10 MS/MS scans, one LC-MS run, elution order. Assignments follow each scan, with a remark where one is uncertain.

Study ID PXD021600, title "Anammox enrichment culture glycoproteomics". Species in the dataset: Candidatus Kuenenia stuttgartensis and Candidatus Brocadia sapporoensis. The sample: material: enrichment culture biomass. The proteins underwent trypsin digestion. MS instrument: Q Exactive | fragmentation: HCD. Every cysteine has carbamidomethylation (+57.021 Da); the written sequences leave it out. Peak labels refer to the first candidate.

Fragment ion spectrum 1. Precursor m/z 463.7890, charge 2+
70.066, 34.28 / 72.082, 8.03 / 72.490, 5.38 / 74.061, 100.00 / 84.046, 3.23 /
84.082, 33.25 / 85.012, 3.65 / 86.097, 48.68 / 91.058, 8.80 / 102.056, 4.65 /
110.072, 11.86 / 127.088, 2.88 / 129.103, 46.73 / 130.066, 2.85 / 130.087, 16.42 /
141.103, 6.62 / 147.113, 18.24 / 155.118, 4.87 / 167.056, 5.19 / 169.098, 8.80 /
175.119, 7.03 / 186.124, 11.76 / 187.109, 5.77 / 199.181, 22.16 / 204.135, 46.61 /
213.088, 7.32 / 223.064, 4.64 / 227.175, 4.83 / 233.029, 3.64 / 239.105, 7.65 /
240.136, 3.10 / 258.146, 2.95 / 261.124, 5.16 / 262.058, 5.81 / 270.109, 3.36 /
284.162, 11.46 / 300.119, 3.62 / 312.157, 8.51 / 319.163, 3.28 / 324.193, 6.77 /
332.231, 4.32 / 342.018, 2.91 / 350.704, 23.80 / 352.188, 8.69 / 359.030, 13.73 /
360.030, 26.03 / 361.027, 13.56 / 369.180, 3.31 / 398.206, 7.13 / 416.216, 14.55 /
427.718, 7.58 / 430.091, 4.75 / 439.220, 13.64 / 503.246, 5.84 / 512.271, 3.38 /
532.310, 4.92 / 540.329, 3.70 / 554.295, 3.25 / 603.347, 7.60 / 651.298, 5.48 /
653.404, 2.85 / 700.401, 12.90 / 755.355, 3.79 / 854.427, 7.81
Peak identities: -
Ranked matches: none found

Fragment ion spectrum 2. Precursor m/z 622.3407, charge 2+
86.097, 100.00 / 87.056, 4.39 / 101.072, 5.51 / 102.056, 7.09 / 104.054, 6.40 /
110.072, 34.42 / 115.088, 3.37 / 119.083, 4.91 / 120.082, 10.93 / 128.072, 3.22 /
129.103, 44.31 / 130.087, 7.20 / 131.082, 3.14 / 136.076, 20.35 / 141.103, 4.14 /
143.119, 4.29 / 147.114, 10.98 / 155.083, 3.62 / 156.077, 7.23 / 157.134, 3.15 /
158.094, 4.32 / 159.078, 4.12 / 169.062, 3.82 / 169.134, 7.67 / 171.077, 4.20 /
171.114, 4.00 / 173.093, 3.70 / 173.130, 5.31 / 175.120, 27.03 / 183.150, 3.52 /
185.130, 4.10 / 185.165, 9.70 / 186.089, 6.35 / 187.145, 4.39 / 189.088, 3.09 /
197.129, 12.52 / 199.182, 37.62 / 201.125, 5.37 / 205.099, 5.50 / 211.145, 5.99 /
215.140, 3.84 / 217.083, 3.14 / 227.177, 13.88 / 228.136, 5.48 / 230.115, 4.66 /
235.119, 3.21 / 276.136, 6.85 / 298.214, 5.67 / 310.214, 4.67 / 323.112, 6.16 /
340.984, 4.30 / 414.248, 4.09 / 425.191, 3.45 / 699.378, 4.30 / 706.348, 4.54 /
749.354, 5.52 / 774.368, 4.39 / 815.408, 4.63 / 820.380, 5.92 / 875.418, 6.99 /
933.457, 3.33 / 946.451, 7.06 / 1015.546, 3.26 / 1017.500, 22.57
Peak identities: 86.097 [imm L/I]; 87.056 [imm N]; 102.056 [imm E]; 158.094 [y1-NH3]; 175.120 [y1]; 199.182 [a2]; 227.177 [b2]; 298.214 [b3]; 774.368 [y6]; 875.418 [y7]; 946.451 [y8]; 1017.500 [y9]
Ranked matches: {"IIAATNENLER": "moderate"}

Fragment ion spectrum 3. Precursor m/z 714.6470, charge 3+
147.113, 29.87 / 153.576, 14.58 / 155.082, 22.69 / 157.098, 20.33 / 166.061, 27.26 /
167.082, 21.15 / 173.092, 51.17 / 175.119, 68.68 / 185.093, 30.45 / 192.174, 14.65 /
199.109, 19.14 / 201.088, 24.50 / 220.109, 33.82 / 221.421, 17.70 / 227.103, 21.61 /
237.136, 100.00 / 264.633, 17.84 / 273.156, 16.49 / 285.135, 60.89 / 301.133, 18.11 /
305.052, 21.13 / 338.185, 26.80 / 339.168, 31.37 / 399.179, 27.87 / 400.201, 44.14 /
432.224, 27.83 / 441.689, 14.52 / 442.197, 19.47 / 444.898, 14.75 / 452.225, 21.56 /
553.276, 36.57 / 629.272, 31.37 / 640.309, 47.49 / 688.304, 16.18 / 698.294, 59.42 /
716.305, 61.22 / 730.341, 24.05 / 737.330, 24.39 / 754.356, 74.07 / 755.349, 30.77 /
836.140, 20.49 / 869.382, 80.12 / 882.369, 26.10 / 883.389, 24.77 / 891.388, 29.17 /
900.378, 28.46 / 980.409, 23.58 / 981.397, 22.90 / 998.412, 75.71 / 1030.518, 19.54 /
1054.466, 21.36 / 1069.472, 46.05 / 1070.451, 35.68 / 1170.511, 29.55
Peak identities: -
Ranked matches: not identified

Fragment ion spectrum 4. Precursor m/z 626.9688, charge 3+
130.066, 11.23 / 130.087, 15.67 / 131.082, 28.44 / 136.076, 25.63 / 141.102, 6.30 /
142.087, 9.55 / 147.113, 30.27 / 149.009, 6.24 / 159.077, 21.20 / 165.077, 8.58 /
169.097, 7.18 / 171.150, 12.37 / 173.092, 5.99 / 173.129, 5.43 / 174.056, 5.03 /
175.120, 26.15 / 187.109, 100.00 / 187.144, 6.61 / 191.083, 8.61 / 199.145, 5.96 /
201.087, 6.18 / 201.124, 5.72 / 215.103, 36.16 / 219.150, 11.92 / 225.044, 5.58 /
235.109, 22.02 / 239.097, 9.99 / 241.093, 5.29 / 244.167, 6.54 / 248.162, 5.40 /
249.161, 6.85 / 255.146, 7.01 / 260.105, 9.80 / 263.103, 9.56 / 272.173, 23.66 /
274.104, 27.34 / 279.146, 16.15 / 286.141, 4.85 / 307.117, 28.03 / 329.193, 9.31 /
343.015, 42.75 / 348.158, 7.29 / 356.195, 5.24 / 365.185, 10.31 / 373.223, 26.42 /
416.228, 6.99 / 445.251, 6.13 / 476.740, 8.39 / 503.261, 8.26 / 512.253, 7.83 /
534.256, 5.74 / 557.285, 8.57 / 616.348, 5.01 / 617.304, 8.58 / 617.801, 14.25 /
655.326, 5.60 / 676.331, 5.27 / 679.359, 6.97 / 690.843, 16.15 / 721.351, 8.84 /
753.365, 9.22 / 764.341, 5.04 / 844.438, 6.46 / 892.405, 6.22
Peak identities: -
Ranked matches: none found

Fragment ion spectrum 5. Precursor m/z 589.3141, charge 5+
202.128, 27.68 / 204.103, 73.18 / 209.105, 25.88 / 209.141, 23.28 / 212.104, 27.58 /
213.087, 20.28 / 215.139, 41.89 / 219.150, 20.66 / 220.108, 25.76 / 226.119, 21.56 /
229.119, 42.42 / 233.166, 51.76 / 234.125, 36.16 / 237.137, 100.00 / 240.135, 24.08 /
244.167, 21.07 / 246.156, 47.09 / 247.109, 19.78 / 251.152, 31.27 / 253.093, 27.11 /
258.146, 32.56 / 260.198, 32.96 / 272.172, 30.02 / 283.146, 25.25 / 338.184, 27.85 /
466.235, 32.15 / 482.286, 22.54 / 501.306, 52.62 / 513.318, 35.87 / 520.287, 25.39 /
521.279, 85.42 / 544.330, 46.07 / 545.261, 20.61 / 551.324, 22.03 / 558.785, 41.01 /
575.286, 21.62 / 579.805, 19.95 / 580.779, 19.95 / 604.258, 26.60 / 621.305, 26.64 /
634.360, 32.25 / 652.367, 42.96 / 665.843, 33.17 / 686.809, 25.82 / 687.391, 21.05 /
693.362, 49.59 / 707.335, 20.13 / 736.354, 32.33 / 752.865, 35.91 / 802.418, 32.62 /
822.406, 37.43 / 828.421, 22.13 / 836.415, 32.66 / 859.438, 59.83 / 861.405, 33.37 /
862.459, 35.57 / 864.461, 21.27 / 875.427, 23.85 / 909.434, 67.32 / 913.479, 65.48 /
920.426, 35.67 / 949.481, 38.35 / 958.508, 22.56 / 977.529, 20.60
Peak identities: 209.141 [a2]; 237.137 [b2]; 258.146 [y2-H2O]; 338.184 [b3]; 520.287 [y4]; 665.843 [y11++]; 693.362 [b13++]; 736.354 [y6]; 828.421 [y14-NH3++]; 864.461 [y7]; 977.529 [y8]
Ranked matches: {"VHTVVISTQHAPDVKHDTIKTDMIEK": "strong"}
Share of listed intensity explained: 18%

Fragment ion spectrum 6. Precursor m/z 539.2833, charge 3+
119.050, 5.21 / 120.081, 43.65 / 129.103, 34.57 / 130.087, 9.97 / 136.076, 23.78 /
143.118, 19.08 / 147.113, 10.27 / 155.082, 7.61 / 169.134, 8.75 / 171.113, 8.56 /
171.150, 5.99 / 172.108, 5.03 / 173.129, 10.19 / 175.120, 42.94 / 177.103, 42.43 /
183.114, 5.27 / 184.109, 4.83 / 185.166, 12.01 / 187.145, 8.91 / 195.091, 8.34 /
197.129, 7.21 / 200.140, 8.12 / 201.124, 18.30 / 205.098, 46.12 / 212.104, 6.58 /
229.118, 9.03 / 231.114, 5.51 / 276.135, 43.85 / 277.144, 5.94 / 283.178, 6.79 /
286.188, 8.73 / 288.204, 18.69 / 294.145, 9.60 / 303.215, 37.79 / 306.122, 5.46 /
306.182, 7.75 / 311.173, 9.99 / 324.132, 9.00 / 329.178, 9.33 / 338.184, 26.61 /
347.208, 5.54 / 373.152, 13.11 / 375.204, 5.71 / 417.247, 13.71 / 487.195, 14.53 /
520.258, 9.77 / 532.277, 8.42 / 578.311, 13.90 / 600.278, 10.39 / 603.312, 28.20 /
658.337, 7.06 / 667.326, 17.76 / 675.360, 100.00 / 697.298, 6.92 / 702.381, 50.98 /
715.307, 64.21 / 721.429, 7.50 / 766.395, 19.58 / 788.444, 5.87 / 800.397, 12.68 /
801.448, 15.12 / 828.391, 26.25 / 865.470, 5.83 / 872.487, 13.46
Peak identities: -
Ranked matches: unassigned

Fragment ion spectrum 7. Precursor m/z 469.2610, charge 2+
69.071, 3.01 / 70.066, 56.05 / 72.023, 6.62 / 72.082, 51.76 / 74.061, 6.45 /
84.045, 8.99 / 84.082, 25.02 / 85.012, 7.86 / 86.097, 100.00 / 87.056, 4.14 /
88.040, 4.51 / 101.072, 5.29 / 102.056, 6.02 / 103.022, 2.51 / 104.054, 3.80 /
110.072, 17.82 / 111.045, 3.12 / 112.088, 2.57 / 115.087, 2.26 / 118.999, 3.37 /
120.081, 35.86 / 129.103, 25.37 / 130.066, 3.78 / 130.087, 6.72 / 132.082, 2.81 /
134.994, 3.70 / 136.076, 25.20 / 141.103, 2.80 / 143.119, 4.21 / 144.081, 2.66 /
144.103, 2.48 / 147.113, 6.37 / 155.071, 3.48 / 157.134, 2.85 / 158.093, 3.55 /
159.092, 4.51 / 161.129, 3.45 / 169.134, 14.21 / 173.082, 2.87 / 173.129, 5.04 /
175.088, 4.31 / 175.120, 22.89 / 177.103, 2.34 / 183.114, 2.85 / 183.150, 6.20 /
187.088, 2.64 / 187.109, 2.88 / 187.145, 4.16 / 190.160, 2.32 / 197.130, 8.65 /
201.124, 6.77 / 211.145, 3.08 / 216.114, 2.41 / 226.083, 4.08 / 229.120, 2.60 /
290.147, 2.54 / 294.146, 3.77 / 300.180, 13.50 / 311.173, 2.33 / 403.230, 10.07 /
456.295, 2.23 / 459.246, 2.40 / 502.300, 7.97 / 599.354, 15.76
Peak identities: 70.066 [imm P]; 72.082 [imm V]; 84.045 [a1]; 86.097 [imm L/I]; 87.056 [imm N]; 88.040 [imm D]; 101.072 [imm Q]; 112.088 [imm R-NH3]; 158.093 [y1-NH3]; 169.134 [int PV-CO]; 175.120 [y1]; 183.150 [int IP-CO]; 197.130 [int PV]; 201.124 [int ID-CO]; 211.145 [int IP]; 226.083 [b2]; 229.120 [int ID]; 290.147 [y2]; 300.180 [y5++]; 311.173 [a3]; 403.230 [y3]; 502.300 [y4]; 599.354 [y5]
Ranked matches: {"[Gln->pyro-Glu]-QNIPVIDR": "moderate"}

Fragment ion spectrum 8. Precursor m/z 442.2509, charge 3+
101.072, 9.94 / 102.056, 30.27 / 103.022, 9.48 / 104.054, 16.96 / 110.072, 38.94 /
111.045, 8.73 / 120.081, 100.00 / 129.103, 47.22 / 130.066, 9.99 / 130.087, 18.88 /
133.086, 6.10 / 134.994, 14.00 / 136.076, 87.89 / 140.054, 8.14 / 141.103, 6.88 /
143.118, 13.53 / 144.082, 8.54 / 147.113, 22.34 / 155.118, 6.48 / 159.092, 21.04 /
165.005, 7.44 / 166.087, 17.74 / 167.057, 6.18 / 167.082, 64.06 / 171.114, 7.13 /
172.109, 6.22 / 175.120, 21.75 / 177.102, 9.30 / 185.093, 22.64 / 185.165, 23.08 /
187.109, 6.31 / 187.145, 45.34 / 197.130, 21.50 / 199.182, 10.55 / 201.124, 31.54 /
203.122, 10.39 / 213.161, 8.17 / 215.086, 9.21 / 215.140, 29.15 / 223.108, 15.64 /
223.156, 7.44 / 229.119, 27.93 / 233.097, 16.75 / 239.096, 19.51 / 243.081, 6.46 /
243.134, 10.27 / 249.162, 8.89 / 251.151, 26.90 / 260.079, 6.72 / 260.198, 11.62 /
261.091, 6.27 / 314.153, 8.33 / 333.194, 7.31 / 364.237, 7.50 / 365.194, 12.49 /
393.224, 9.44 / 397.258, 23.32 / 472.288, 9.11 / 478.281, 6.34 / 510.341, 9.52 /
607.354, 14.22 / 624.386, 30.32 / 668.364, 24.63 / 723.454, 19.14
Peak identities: 102.056 [a1]; 104.054 [imm M]; 110.072 [imm H]; 129.103 [y1-H2O]; 130.087 [y1-NH3]; 147.113 [y1]; 233.097 [a2]; 243.081 [b2-H2O]; 260.198 [y2]; 261.091 [b2]; 364.237 [int IHL]; 365.194 [int NIH]; 397.258 [y3]; 478.281 [int NIHL]; 510.341 [y4]; 607.354 [y5-NH3]; 624.386 [y5]; 723.454 [y6]
Ranked matches: {"EMVELVNIHLK": "very strong"}
Share of listed intensity explained: 28%

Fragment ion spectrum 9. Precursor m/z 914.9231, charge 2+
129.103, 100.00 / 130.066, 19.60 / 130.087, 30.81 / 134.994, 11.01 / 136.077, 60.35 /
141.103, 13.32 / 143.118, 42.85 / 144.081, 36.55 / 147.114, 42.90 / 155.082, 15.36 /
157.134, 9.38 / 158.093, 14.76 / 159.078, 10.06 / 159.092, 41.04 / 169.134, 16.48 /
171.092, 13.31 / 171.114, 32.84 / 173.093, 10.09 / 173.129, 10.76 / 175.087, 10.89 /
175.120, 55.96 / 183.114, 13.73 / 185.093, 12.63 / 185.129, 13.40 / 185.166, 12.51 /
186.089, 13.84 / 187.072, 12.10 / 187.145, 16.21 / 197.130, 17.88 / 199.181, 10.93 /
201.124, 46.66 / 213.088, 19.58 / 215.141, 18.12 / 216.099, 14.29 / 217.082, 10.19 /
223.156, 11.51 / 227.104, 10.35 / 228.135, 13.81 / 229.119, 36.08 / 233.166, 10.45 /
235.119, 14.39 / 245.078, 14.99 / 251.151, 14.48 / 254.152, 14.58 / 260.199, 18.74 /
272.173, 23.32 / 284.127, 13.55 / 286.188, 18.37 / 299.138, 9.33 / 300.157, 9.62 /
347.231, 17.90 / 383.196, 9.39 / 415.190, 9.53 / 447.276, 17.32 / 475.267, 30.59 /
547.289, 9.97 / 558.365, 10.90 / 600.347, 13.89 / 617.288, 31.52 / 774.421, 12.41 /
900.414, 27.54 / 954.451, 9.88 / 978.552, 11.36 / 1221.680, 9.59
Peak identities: -
Ranked matches: none found

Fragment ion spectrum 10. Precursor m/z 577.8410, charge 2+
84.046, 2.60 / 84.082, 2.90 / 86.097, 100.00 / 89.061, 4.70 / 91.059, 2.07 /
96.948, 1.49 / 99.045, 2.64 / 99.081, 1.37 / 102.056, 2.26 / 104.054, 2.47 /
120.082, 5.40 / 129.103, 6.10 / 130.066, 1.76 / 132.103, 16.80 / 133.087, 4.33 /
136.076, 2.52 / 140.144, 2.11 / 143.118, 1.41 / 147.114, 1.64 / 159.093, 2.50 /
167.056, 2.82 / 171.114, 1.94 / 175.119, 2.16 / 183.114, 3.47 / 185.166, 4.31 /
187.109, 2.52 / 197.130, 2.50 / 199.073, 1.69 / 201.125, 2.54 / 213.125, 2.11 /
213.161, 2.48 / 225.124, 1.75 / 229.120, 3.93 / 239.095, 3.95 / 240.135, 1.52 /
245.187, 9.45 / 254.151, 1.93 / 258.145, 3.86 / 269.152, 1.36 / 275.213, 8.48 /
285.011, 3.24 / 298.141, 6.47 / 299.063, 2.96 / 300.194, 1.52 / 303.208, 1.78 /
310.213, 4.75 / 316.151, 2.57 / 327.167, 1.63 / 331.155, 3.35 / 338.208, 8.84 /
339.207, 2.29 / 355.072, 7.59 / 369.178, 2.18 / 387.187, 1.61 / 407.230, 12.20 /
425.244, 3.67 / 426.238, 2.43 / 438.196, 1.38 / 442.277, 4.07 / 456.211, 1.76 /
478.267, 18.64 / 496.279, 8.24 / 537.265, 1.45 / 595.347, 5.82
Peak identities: 84.046 [a1]; 86.097 [imm L/I]; 102.056 [imm E]; 132.103 [y1]; 143.118 [int AV-CO]; 171.114 [int AV]; 183.114 [int IS-H2O]; 185.166 [int VL-CO]; 187.109 [int SV]; 197.130 [a2]; 201.125 [int IS]; 213.161 [int VL]; 225.124 [b2]; 229.120 [int VE]; 240.135 [int SAV-H2O]; 245.187 [y2]; 258.145 [int SAV]; 298.141 [int VES-H2O]; 300.194 [int SVL]; 310.213 [a3]; 316.151 [int VES]; 338.208 [b3]; 387.187 [int SAVE]; 407.230 [b4-H2O]; 425.244 [b4]; 478.267 [b5-H2O]; 496.279 [b5]; 595.347 [b6]
Ranked matches: {"[Gln->pyro-Glu]-QLISAVESVLL": "moderate"}